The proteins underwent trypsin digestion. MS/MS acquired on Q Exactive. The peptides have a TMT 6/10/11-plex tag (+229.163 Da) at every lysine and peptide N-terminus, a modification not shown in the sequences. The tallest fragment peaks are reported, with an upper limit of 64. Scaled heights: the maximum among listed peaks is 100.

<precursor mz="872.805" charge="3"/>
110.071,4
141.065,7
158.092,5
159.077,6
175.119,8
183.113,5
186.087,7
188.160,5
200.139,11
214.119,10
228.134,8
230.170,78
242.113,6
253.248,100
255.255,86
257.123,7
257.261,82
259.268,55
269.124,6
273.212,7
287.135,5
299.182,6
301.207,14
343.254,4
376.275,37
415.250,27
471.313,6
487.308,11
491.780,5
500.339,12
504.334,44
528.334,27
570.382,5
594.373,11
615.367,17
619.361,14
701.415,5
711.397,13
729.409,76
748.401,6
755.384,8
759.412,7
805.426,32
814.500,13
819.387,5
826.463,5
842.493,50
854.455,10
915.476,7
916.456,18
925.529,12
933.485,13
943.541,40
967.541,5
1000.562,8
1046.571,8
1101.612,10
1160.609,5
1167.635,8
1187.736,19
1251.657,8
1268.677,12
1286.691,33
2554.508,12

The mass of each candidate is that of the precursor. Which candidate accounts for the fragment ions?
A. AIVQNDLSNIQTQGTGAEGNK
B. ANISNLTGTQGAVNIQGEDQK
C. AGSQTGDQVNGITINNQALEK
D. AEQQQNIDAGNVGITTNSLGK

Final answer: B, ANISNLTGTQGAVNIQGEDQK. Matched b and y ion counts: 2 for A, 18 for B, 2 for C and 2 for D.

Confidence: confident
Labelled peaks: whole tag at 230.17; b(5) at 729.41; b(6) at 842.49; y(2) at 504.33; b(7) at 943.54; y(1) at 376.28; b(11) at 1286.69; y(5) at 805.43; b(2) at 415.25; b(3) at 528.33; y(6)-NH3 at 916.46; b(4) at 615.37; b(1) at 301.21; y(3) at 619.36; y(6) at 933.49; b(5)-H2O at 711.40; a(6) at 814.50; b(11)-H2O at 1268.68; a(3) at 500.34; b(7)-H2O at 925.53; y(2)-NH3 at 487.31; int(NI-CO) at 200.14; int(VN) at 214.12; b(9) at 1101.61; int(NI) at 228.13; y(7) at 1046.57; b(8) at 1000.56; int(QGA) at 257.12; int(QG) at 186.09; y(6)-H2O at 915.48; int(TG-H2O) at 141.07; a(1) at 273.21; int(GTQ-H2O) at 269.12; y(4) at 748.40; int(TG) at 159.08; a(5) at 701.42; y(8) at 1160.61; int(GTQ) at 287.14; int(QG-CO) at 158.09